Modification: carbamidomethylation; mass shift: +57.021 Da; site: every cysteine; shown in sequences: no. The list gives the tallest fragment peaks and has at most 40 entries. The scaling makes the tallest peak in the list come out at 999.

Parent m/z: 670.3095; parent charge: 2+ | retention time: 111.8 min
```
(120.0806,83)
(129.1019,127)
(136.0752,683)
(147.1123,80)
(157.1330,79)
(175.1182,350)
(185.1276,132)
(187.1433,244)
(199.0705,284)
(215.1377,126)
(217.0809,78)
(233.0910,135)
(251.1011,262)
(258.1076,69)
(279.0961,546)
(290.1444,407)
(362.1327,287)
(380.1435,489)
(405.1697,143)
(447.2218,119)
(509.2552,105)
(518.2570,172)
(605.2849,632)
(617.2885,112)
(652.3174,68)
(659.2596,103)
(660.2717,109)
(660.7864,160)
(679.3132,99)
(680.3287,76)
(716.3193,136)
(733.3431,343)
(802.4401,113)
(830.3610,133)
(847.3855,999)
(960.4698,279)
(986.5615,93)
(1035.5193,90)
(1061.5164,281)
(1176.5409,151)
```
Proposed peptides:
1. YDTLNRSLDDQ (prob. 0.99)
PTMs: none | Error: -0.5 ppm | Explained intensity: 59% | Bond coverage: 5 of 10 | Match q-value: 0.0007 | Precursor neutral mass: 1338.604 Da
Ions assigned: {"Imm-Y": 136.0752, "int. TL-CO": 187.1433, "int. DT-H2O": 199.0705, "int. TL": 215.1377, "int. DT": 217.0809, "a2": 251.1011, "b2": 279.0961, "b3-H2O": 362.1327, "b3": 380.1435, "y6-NH3": 716.3193, "y6": 733.3431, "y7-NH3": 830.3610, "y7": 847.3855, "y8": 960.4698, "y9": 1061.5164, "y10": 1176.5409}

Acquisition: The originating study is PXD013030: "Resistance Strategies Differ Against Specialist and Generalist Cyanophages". The sample: organism: Synechococcus; treatment: cyanophage infection. The digest was prepared with trypsin. Mass spectrometer: Q Exactive. Fragmentation method: HCD.